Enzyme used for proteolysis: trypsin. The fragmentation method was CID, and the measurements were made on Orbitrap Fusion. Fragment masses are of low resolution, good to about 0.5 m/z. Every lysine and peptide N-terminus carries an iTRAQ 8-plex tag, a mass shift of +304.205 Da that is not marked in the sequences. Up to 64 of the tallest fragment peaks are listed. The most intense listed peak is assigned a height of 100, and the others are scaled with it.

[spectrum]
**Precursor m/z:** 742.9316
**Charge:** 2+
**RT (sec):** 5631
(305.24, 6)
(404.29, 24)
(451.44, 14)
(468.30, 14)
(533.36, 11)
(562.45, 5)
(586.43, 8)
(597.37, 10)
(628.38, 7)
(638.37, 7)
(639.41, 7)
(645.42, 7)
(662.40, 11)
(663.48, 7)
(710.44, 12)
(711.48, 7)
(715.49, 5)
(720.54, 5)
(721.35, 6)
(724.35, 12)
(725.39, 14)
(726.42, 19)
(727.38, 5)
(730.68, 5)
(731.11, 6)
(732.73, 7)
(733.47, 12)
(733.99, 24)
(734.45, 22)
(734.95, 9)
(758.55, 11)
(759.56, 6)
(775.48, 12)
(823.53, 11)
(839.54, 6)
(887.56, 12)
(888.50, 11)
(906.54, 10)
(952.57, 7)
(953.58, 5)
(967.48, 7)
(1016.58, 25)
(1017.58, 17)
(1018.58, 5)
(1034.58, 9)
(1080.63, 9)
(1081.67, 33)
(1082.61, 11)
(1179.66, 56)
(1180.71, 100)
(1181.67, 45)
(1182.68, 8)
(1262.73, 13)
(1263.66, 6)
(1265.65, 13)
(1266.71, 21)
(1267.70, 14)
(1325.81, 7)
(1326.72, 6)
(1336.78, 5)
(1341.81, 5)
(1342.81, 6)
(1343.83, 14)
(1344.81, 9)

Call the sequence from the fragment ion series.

The precursor ion (m/z 742.9316, charge 2+) has a neutral mass of 1483.849 Da.

In the y series, reading runs from the C-terminus and begins at water plus a proton (19.018):
y1 451.44: +432.42 = K(+304.21)
y3 710.44: +259.00 = possibly C + R, or M + Q
y4 823.53: +113.09 = L/I
y5 952.57: +129.04 = E
y6 1081.67: +129.10 = E
What remains between the final y ion and the whole peptide (MH+)? 403.19 = V with the terminal +304.21

b-ion series, N-terminus onward, starting at 1.007 (a proton):
b1 404.29: +403.28 = V with the terminal +304.21
b2 533.36: +129.07 = E
b3 662.40: +129.04 = E
b4 775.48: +113.08 = L/I
b5 906.54: +131.06 = M
b6 1034.58: +128.04 = Q
The last b ion falls 432.27 short of MH+ minus water, which corresponds to K(+304.21)

The matched sequence, VEEIMQK, has a theoretical mass of 1483.853 Da. Caveat: nothing in these steps tells L from I.

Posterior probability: 0.98
Marked peaks:
b1 404.29
y1 451.44
b2 533.36
y2-NH3 562.45
b3 662.40
y3 710.44
parent-H2O(2+) 733.99
b4 775.48
y4 823.53
b5 906.54
y5 952.57
y5 M+1 953.58
b6-H2O 1016.58
b6 1034.58
y6 1081.67
y6 M+1 1082.61